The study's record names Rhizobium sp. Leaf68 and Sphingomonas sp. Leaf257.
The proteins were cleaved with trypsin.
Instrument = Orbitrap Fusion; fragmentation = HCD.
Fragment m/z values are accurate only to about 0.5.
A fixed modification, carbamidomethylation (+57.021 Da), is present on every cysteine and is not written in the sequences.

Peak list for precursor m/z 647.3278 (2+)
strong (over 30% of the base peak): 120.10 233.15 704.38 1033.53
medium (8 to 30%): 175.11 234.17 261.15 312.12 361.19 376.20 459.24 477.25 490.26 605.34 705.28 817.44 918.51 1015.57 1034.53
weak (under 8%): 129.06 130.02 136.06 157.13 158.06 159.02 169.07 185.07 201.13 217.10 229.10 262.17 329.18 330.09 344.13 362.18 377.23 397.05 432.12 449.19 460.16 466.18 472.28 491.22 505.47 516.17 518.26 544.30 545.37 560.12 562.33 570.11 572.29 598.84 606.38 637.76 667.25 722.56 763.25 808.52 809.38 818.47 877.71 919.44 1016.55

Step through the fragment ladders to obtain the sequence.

The precursor has m/z 647.3278 and charge 2+, which gives a neutral mass of 1292.641 Da.

y series, C-terminal end first, starting from the mass of water plus a proton (19.018):
y1 175.11: +156.09 = R
y2 361.19: +186.08 = W
y3 490.26: +129.07 = E
y4 605.34: +115.08 = D
y5 704.38: +99.04 = V
y6 817.44: +113.06 = L/I
y7 918.51: +101.07 = T
y8 1033.53: +115.02 = D
Delta (MH+ - last y): 260.12 = tentatively E + M, or F + L/I, or L/I + M(+15.99), or P + Y, order unknown

Start at 1.007 (a proton) and follow the b series from the N-terminus:
b2 261.15: +260.14 = tentatively E + M, or F + L/I, or L/I + M(+15.99), or P + Y, order unknown
b3 376.20: +115.05 = D
b4 477.25: +101.05 = T

These singly charged ions give only part of the sequence: <gap 260.14>DTLVDEWR. L stands for leucine or isoleucine, which have the same mass.

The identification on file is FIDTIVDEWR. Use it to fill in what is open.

260.14 = FI (calculated 260.152)
Whole peptide: calculated 1292.640 Da, measured 1292.641.

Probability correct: 99%
Explained peaks: y1-H2O 157.13, imm. W 159.02, y1 175.11, a2 233.15, b2 261.15, y2 361.19, y2 M+1 362.18, b3 376.20, b3 M+1 377.23, a4 449.19, b4-H2O 459.24, b4-H2O M+1 460.16, y3-H2O 472.28, b4 477.25, y3 490.26, y3 M+1 491.22, a5 562.33, b5-H2O 572.29, y4 605.34, y4 M+1 606.38, y5 704.38, y5 M+1 705.28, y6 817.44, y6 M+1 818.47, y7 918.51, y7 M+1 919.44, y8-H2O 1015.57, y8 1033.53, y8 M+1 1034.53